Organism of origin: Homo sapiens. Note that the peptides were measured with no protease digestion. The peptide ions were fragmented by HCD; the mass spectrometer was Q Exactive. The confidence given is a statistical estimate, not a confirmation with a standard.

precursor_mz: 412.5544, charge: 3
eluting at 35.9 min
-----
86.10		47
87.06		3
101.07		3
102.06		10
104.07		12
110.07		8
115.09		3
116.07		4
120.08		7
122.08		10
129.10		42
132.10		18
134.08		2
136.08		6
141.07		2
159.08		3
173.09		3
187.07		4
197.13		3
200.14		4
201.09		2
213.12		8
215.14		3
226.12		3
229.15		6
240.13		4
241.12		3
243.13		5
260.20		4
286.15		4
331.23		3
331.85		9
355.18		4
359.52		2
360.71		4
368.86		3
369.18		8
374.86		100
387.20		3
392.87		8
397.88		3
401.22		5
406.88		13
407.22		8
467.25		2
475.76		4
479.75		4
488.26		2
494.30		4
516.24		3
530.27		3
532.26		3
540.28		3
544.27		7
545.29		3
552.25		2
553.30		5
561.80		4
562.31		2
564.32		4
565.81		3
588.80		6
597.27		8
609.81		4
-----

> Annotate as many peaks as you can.
  132.10 y1 +L
  564.32 y4 +FRE
  360.71 y5++ +R
  475.76 y7++ +TE
  540.28 y8++ +E
  286.15 b2 +RE
  387.20 b3 +T
  516.24 b4 +E
  488.26 b7++ +RFR
  243.13 y2-H2O
  369.18 b3-H2O
  479.75 b7-NH3++
  544.27 b8-NH3++
  86.10 Imm-L/I
  102.06 Imm-E
  120.08 Imm-F

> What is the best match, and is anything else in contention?
RETERFREL
How sure: 99%

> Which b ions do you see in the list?
b2, b3, b4 and b7.